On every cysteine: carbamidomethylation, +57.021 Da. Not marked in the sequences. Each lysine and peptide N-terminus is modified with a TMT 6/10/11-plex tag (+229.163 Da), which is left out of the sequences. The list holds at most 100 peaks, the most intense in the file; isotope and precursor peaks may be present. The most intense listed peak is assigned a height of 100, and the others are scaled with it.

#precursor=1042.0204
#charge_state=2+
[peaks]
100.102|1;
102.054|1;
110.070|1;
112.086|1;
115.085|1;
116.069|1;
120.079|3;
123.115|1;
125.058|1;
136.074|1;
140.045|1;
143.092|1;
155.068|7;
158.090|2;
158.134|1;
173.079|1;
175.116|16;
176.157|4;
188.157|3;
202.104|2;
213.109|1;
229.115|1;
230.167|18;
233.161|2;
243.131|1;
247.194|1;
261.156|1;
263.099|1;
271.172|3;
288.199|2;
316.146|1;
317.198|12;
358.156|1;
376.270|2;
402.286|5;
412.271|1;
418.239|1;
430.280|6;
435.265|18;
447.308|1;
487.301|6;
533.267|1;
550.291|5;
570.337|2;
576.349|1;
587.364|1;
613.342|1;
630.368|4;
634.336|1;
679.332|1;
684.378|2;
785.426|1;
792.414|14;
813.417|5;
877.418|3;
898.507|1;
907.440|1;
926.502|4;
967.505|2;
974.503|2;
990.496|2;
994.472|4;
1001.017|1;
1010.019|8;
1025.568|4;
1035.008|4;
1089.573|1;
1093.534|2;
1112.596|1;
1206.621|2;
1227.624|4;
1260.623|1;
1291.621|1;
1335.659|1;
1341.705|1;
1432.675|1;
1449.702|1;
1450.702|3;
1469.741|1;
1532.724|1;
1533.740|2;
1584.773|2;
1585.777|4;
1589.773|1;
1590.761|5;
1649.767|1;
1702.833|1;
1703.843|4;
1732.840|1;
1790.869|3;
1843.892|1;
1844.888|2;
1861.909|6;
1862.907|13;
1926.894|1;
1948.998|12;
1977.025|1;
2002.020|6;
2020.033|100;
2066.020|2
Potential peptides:
1. SLGM[Oxidation]NELVSDLEDFIR (0.90)
Mods: oxidation on M4
Elemental formula: C87[13C]4H148N21[15N]O31S
Calculated monoisotopic mass: 2082.0506 Da
Matched intensity: 44%
Taxon: Nematostella vectensis
Neutral mass: 2082.026 Da
Order taken from the database: none
Fragment ions:
102.054 → imm. E
112.086 → imm. R-NH3
120.079 → imm. F
158.090 → y(1)-NH3
175.116 → y(1)
230.167 → intact tag
271.172 → y(2)-NH3
288.199 → y(2)
316.146 → int(SDL)
317.198 → b(1)
358.156 → int(DLE)
402.286 → a(2)
412.271 → b(2)-H2O
418.239 → y(3)-NH3
430.280 → b(2)
435.265 → y(3)
487.301 → b(3)
533.267 → y(4)-NH3
550.291 → y(4)
570.337 → b(4)-CH4SO
634.336 → b(4)
679.332 → y(5)
684.378 → b(5)-CH4SO
792.414 → y(6)
813.417 → b(6)-CH4SO
877.418 → b(6)
907.440 → y(7)
926.502 → b(7)-CH4SO
990.496 → b(7)
994.472 → y(8)
1010.019 → p-CH4SO(2+)
1025.568 → b(8)-CH4SO
1089.573 → b(8)
1093.534 → y(9)
1112.596 → b(9)-CH4SO
1206.621 → y(10)
1227.624 → b(10)-CH4SO
1291.621 → b(10)
1335.659 → y(11)
1432.675 → y(12)-NH3
1449.702 → y(12)
1469.741 → b(12)-CH4SO
1533.740 → b(12)
1584.773 → b(13)-CH4SO
1702.833 → y(15)-CH4SO

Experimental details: The sample analysed here came from Nematostella vectensis. Conditions of this sample: material: decellularized mesoglea (extracellular matrix). Cleaved with trypsin. Data acquired on Q Exactive.